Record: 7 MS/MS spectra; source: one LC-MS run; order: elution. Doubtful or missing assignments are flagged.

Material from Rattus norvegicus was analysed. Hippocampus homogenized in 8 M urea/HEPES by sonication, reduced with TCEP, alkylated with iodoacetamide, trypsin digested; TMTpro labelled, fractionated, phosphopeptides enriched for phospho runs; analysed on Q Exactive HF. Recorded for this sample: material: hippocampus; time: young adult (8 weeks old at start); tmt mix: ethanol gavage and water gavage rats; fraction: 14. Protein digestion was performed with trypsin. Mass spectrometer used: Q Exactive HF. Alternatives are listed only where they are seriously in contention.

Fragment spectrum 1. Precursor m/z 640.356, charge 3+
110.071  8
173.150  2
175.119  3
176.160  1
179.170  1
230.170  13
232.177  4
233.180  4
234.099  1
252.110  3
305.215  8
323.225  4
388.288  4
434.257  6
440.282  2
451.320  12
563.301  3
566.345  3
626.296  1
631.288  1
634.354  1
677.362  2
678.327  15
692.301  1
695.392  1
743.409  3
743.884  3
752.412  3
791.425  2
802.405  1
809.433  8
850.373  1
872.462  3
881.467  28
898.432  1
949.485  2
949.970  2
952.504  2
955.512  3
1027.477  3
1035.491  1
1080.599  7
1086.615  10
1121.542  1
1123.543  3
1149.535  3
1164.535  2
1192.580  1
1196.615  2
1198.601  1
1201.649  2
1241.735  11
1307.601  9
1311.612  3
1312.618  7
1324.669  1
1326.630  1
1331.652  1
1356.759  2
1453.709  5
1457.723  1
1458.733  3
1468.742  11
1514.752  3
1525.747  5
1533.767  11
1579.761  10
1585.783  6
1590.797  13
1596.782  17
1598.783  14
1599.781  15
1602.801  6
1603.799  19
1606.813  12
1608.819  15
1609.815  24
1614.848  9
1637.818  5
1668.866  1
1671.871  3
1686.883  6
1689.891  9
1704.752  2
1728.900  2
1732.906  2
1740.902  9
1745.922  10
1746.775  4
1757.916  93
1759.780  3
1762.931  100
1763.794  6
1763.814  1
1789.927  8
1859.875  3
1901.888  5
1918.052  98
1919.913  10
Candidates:
#1 (+304.21)-EEN(+0.98)K(+304.21)GGEDK(+304.21) (highly likely)
Fragment matches: 305.22 [cleaved tag]; 434.26 [b1]; 451.32 [y1]; 563.30 [b2]; 566.35 [y2]; 634.35 [parent-18^3+]; 677.36 [b7^2+]; 678.33 [b3]; 695.39 [y3]; 743.41 [y8^2+]; 752.41 [y4]; 791.43 [y5-18]; 809.43 [y5]; 1241.74 [y6]; 1356.76 [y7]; 1468.74 [b8]

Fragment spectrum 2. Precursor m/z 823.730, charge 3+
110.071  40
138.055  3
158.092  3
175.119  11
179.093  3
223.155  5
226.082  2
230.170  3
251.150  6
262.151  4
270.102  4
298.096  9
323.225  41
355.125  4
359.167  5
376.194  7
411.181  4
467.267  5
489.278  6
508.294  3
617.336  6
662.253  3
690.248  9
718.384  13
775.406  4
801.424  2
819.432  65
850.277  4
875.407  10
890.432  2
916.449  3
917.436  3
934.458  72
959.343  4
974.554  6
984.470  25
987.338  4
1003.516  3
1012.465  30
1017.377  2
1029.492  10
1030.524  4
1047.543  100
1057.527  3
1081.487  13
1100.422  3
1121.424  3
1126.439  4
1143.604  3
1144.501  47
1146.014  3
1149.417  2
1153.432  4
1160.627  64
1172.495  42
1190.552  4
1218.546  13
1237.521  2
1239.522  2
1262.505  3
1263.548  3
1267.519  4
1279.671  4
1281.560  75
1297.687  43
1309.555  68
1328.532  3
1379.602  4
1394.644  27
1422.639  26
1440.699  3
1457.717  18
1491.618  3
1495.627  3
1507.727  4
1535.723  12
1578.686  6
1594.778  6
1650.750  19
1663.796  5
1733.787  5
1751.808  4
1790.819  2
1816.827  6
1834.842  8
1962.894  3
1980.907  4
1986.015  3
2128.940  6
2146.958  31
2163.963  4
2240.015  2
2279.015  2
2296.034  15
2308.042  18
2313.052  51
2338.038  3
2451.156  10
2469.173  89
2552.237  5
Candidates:
#1 (+304.21)-AN(-17.03)GEESHC(+57.02)HLIDTTQINSR (more likely than not)
Fragment matches: 110.07 [imm. H]; 158.09 [y1-17]; 175.12 [y1]; 223.16 [int HL-28]; 251.15 [int HL]; 262.15 [y2]; 270.10 [int HC(+57.02)-28]; 298.10 [int HC(+57.02)]; 359.17 [y3-17]; 376.19 [y3]; 411.18 [int C(+57.02)HL]; 489.28 [y4]; 617.34 [y5]; 718.38 [y6]; 801.42 [y7-18]; 819.43 [y7]; 875.41 [b6]; 916.45 [y8-18]; 917.44 [y8-17]; 934.46 [y8]; 984.47 [a7]; 1012.47 [b7]; 1030.52 [y9-17]; 1047.54 [y9]; 1143.60 [y10-17]; 1144.50 [a8]; 1160.63 [y10]; 1172.50 [b8]; 1279.67 [y11-18]; 1281.56 [a9]; 1297.69 [y11]; 1309.56 [b9]; 1394.64 [a10]; 1422.64 [b10]; 1440.70 [y12-17]; 1457.72 [y12]; 1507.73 [a11]; 1535.72 [b11]; 1594.78 [y13]; 1650.75 [b12]; 1663.80 [y14-18]; 1733.79 [b13-18]; 1751.81 [b13]; 1834.84 [b14-18]; 1962.89 [b15-18]; 1980.91 [b15]; 2469.17 [parent]

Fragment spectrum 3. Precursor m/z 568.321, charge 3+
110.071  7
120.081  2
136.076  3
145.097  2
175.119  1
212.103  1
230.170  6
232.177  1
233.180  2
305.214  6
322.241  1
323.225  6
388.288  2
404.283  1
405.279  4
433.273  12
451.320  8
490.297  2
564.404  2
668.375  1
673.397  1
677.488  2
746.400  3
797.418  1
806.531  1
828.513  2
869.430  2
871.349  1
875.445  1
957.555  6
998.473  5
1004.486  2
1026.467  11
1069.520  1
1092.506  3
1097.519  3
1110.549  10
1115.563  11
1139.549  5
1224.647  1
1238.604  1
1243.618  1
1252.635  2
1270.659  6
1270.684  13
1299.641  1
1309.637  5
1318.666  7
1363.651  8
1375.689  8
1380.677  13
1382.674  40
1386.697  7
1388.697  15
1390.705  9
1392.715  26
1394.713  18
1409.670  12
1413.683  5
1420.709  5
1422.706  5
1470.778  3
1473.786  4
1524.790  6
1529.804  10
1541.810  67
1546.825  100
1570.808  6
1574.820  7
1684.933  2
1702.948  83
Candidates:
#1 (+304.21)-QPSEEEIIK(+304.21), carrying a sodium ion in place of a proton (+21.982 Da) at an undetermined site (about even)
Fragment matches: 305.21 [cleaved tag]; 405.28 [a1]; 433.27 [b1]; 451.32 [y1]; 564.40 [y2]; 677.49 [y3]; 746.40 [b4]; 828.51 [y4]; 875.45 [b5]; 957.56 [y5]; 998.47 [a6]; 1026.47 [b6]; 1139.55 [b7]; 1224.65 [a8]; 1252.64 [b8]; 1270.68 [y8]; 1702.95 [parent]

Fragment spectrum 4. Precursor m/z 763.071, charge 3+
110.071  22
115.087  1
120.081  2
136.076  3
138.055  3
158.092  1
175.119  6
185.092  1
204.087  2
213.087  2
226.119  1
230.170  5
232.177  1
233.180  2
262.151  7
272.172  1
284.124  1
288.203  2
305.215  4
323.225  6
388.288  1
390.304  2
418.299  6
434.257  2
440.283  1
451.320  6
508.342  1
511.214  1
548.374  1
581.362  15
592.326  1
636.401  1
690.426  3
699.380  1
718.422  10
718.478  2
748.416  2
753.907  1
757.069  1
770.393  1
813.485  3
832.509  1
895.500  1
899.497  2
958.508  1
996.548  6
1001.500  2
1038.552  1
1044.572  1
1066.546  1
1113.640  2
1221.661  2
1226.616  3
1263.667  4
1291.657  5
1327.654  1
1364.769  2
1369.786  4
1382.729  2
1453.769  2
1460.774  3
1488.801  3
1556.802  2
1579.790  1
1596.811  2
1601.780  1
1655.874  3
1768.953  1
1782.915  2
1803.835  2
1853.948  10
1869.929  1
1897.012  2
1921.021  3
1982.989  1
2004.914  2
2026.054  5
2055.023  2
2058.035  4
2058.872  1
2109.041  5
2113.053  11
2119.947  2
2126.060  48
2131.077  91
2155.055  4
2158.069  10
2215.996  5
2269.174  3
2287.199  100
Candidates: no peptide assigned

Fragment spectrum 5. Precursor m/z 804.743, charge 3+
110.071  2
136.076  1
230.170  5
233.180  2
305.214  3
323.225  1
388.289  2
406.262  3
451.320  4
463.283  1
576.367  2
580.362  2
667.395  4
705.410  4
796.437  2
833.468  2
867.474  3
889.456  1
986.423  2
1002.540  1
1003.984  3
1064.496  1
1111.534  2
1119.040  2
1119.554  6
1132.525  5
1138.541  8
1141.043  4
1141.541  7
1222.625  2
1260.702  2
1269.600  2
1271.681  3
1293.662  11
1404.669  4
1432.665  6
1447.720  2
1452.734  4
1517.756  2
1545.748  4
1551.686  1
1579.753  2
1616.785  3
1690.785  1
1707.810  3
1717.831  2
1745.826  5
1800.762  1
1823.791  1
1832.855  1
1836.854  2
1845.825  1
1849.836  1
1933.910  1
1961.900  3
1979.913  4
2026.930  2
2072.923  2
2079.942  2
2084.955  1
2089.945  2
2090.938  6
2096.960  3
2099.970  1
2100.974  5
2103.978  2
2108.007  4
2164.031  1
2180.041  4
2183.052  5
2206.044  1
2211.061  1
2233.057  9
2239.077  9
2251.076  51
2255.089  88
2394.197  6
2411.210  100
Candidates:
#1 (+304.21)-TGLEQGNDAGYLAESEK(+304.21), carrying a sodium ion in place of a proton (+21.982 Da) at an undetermined site (highly likely)
Fragment matches: 136.08 [imm. Y]; 305.21 [cleaved tag]; 406.26 [b1]; 451.32 [y1]; 463.28 [b2]; 576.37 [b3]; 580.36 [y2]; 667.40 [y3]; 705.41 [b4]; 796.44 [y4]; 833.47 [b5]; 867.47 [y5]; 1003.98 [y16^2+]; 1141.54 [b8]; 1269.60 [b10]; 1271.68 [y9]; 1404.67 [a11]; 1432.67 [b11]; 1517.76 [a12]; 1545.75 [b12]; 1579.75 [y12]; 1616.79 [b13]; 1690.79 [y13-17]; 1707.81 [y13]; 1717.83 [a14]; 1745.83 [b14]; 1832.86 [b15]; 1836.85 [y14]; 1933.91 [a16]; 1961.90 [b16]

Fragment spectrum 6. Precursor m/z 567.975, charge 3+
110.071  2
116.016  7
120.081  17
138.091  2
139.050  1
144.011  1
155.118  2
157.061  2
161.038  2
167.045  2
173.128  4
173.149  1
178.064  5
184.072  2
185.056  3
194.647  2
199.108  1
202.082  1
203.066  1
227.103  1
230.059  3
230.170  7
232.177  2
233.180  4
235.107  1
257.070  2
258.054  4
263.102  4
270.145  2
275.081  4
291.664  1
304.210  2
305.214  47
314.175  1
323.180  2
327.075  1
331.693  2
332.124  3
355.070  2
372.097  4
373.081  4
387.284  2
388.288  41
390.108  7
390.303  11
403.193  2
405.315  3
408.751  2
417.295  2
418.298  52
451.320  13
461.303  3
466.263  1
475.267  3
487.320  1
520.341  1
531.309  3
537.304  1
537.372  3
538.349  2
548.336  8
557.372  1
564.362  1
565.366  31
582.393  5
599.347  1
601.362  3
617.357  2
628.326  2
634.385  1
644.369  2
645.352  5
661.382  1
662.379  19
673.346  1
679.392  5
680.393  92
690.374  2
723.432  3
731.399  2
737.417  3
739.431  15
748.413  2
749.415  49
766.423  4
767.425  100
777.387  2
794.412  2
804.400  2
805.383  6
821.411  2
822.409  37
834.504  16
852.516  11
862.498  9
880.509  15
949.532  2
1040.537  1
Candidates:
#1 (+304.21)-LFDSIC(+57.02)NN(-17.03)K(+304.21) (more likely than not)
Fragment matches: 120.08 [imm. F]; 185.06 [int DS-18]; 203.07 [int DS]; 235.11 [int FD-28]; 263.10 [int FD]; 275.08 [int C(+57.02)N]; 305.21 [cleaved tag]; 323.18 [y3-17^2+]; 331.69 [y3^2+]; 372.10 [int C(+57.02)NN(-17.03)]; 390.30 [a1]; 403.19 [y4-17^2+]; 418.30 [b1]; 451.32 [y1]; 531.31 [y2-17]; 537.37 [a2]; 548.34 [y2]; 565.37 [b2]; 644.37 [y3-18]; 645.35 [y3-17]; 662.38 [y3]; 680.39 [b3]; 739.43 [a4]; 749.42 [b4-18]; 767.43 [b4]; 804.40 [y4-18]; 805.38 [y4-17]; 822.41 [y4]; 852.52 [a5]; 862.50 [b5-18]; 880.51 [b5]; 1040.54 [b6]

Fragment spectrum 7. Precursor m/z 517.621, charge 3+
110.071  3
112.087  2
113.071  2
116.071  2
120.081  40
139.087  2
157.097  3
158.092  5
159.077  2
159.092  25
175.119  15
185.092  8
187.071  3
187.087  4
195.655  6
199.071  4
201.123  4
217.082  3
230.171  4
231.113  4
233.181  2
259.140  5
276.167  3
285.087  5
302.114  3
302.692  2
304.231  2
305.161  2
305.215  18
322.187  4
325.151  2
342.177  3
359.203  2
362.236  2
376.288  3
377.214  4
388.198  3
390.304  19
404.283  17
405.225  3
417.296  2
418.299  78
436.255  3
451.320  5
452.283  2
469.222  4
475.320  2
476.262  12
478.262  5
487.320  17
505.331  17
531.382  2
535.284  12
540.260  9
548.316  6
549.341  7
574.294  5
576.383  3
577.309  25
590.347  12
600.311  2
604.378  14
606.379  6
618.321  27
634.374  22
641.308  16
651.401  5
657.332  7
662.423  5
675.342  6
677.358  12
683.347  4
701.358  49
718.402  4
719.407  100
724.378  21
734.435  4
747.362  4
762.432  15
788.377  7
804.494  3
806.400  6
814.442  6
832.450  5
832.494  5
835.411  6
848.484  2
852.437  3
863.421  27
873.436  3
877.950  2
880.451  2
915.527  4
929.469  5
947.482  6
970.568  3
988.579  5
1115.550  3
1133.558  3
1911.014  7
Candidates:
#1 (+304.21)-LWDLTT(-18.01)GTTTR (highly likely)
Fragment matches: 112.09 [imm. R-17]; 157.10 [int TT(-18.01)-28]; 158.09 [y1-17]; 159.08 [int GT]; 159.09 [imm. W]; 175.12 [y1]; 185.09 [int TT(-18.01)]; 259.14 [y2-17]; 276.17 [y2]; 302.11 [int WD]; 305.22 [cleaved tag]; 359.20 [y3-18]; 377.21 [y3]; 390.30 [a1]; 418.30 [b1]; 478.26 [y4]; 535.28 [y5]; 576.38 [a2]; 600.31 [y6-18]; 604.38 [b2]; 618.32 [y6]; 701.36 [y7-18]; 719.41 [b3]; 804.49 [a4]; 814.44 [y8-18]; 832.45 [y8]; 832.49 [b4]; 915.53 [b5-18]; 929.47 [y9-18]; 947.48 [y9]; 1115.55 [y10-18]; 1133.56 [y10]